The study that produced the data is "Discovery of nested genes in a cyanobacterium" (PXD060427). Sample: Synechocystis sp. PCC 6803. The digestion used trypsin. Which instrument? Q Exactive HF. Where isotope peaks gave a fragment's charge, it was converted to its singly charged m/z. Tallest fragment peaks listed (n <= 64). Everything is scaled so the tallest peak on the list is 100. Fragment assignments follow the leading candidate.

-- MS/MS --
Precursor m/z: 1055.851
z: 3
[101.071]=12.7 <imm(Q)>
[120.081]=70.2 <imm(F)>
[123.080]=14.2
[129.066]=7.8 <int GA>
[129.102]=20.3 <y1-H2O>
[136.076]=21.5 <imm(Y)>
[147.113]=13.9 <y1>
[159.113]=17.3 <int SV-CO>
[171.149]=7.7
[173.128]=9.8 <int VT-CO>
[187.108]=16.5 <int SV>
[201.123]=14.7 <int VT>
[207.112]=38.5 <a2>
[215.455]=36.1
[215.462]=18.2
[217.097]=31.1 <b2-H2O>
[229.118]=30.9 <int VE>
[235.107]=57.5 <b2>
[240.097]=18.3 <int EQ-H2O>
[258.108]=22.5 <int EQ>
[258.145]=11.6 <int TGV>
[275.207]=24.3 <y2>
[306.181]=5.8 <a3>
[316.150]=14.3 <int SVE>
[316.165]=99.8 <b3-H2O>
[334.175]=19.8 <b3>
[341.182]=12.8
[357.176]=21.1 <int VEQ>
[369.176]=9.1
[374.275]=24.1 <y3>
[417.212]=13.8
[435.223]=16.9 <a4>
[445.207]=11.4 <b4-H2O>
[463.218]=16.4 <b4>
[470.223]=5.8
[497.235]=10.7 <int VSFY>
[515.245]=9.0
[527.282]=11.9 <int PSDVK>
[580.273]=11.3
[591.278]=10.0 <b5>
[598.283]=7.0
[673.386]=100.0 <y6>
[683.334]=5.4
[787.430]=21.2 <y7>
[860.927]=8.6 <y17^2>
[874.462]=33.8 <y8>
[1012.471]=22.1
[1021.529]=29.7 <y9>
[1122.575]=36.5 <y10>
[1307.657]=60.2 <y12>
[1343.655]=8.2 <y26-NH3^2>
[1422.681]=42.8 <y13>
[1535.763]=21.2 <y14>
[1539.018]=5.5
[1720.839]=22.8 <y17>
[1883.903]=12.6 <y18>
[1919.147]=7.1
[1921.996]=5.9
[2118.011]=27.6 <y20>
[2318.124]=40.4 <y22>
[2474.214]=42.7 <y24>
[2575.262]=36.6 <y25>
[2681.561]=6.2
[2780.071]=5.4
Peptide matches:
1) FSVEQTGVTVSFYGGALDGQTFSNPSDVKK (0.99)
Calculated monoisotopic mass: 3164.5302 Da | Order taken from the database: F1-S2, G7-V8, T9-V10, S11-F12, G14-A16, G19-Q20, P25-D27